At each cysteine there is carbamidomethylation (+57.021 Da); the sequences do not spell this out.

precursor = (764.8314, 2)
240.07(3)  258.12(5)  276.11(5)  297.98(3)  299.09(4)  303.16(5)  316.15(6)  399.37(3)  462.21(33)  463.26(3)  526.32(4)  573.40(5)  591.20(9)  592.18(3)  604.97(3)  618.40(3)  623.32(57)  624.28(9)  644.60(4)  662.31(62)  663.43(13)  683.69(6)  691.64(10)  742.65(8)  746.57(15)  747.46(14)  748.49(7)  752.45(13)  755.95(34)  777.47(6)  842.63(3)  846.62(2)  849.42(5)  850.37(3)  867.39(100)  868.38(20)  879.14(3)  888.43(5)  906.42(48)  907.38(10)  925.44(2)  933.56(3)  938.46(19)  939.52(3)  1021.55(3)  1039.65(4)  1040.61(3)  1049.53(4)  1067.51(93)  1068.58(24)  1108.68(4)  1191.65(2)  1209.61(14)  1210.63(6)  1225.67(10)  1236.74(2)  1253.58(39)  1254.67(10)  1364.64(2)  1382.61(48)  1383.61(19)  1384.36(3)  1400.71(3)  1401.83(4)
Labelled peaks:
  276.11 y2 +EK
  462.21 y3 +W
  591.20 y4 +E
  662.31 y5 +A
  777.47 y6 +D
  906.42 y7 +E
  1021.55 y8 +D
  1209.61 y10 +TS
  623.32 b5
  752.45 b6 +E
  867.39 b7 +D
  938.46 b8 +A
  1067.51 b9 +E
  1253.58 b10 +W
  1382.61 b11 +E
  258.12 y2-18
  573.40 y4-18
  888.43 y7-18
  1191.65 y10-18
  303.16 b2-17
  849.42 b7-18
  1049.53 b9-18
  1364.64 b11-18
  755.95 precursor-18^2
  463.26 y3 isotope
  592.18 y4 isotope
  624.28 b5 isotope
  663.43 y5 isotope
  868.38 b7 isotope
  907.38 y7 isotope
  939.52 b8 isotope
  1068.58 b9 isotope
  1210.63 y10 isotope
  1254.67 b10 isotope
  1383.61 b11 isotope
Putative peptide: YRTSDEDAEWEK
Match probability: 99%
Mass error: +0.3 ppm; Explained intensity: 84%; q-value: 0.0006; Organism: Staphylococcus aureus; Order taken from the database: Y1-R2, T3-S4

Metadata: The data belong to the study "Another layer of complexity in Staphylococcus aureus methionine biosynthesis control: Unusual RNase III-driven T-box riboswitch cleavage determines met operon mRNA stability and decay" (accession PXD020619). The sample originates from Staphylococcus aureus subsp. aureus str. Newman. Experimental condition: strain: Newman; material: cells; medium: chemically defined medium without methionine; treatment: methionine addition after methionine deprivation; dose: 10 mM methionine. The protease used was trypsin. Fragment m/z values are accurate only to about 0.5.